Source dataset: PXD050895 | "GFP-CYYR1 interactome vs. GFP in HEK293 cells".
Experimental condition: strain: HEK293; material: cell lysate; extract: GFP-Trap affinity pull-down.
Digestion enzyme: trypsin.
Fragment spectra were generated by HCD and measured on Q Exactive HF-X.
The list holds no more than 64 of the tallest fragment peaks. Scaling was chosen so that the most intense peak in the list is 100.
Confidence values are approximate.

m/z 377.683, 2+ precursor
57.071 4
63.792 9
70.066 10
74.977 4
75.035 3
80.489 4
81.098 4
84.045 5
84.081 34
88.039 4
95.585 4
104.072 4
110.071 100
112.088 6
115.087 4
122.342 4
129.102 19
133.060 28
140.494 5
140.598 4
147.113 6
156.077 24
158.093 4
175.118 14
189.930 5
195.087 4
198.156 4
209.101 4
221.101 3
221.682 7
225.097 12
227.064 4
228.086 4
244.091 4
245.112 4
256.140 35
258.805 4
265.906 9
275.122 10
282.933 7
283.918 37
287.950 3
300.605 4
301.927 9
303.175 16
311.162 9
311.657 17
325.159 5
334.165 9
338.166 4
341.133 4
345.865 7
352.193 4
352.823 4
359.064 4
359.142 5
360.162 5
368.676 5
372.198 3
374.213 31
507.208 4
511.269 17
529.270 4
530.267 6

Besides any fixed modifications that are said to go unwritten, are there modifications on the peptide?
No, nothing to report.

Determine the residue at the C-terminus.
R (arginine).

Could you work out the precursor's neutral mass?
From (m/z − 1.00728) × 2 we get 753.351 Da.

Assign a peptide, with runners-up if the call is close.
- DQHAGAR - highly likely

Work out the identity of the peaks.
y1	175.118
y3	303.175
y4	374.213
y5	511.269
y5 2+	256.140
b2	244.091
y1-NH3	158.093
y6-NH3 2+	311.657
b2-NH3	227.064
a1	88.039
prec-H2O 2+	368.676
Imm-Q-NH3	84.045
Imm-H	110.071
Imm-R-NH3	112.088

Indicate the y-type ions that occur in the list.
y1, y3, y4 and y5.

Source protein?
Mini-chromosome maintenance complex-binding protein (MCMBP, Q9BTE3), residues 183 to 189.

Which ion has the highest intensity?
m/z 110.071 is due to Imm-H, that is, the immonium ion of histidine.